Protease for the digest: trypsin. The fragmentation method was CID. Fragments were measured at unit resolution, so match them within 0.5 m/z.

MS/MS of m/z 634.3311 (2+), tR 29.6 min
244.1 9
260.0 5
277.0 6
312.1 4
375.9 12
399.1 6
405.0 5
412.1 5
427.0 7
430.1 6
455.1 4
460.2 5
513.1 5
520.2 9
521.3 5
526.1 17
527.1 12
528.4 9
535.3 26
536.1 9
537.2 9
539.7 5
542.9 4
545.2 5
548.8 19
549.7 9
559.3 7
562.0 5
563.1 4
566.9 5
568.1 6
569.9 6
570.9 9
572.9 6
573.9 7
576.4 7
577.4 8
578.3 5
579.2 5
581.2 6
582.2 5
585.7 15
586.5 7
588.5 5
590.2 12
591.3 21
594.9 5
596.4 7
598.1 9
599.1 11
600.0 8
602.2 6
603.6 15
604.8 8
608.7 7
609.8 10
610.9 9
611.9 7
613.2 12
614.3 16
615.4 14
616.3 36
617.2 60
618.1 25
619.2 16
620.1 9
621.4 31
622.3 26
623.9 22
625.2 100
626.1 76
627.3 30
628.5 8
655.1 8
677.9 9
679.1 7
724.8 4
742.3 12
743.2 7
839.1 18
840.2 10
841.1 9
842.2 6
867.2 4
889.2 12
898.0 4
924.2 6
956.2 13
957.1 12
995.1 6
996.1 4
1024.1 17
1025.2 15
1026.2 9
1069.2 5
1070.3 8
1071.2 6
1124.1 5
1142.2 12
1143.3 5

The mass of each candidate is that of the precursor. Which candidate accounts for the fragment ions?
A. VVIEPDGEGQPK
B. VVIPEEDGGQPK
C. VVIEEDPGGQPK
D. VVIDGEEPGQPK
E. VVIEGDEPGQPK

D, sequence VVIDGEEPGQPK. Matches (b and y ions) = 8 for A, 8 for B, 8 for C, 13 for D and 11 for E.

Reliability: 0.99
Peaks accounted for:
  244.1 y2
  312.1 b3
  399.1 a4
  427.0 b4
  526.1 y5
  535.3 y10^2
  613.2 b6
  625.2 p-H2O^2
  655.1 y6
  742.3 b7
  743.2 b7 13C
  839.1 b8
  840.2 b8 13C
  956.2 y9
  1024.1 b10
  1069.2 y10